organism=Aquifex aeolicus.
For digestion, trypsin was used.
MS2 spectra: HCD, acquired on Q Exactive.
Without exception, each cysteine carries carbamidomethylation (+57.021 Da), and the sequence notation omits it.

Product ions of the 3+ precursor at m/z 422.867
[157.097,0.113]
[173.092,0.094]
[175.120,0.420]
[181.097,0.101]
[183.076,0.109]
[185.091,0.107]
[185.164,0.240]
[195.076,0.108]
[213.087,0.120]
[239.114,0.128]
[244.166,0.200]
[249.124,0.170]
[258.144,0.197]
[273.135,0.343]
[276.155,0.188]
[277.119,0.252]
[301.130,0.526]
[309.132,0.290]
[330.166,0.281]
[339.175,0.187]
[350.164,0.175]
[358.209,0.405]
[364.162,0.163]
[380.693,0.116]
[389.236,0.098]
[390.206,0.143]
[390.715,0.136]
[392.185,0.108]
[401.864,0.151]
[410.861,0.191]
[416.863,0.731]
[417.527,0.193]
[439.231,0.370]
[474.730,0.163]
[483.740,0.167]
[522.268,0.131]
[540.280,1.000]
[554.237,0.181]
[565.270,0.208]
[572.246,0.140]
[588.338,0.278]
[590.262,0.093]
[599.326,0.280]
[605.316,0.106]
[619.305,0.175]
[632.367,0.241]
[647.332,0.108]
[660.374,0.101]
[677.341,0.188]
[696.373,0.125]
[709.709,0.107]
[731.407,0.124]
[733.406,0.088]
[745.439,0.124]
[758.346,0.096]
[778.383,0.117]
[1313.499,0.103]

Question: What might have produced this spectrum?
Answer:
#1 HYSTTHTTYR | very strong

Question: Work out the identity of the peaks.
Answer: 175.120: y1, 239.114: internal TH, 273.135: a2, 301.130: b2, 330.166: y5-H2O 2+, 339.175: y5 2+, 364.162: b6 2+, 380.693: y6-H2O 2+, 416.863: prec-H2O 3+, 439.231: y3, 474.730: y8-H2O 2+, 483.740: y8 2+, 522.268: y4-H2O, 540.280: y4, 565.270: y9 2+, 572.246: b5-H2O, 590.262: b5, 677.341: y5, 778.383: y6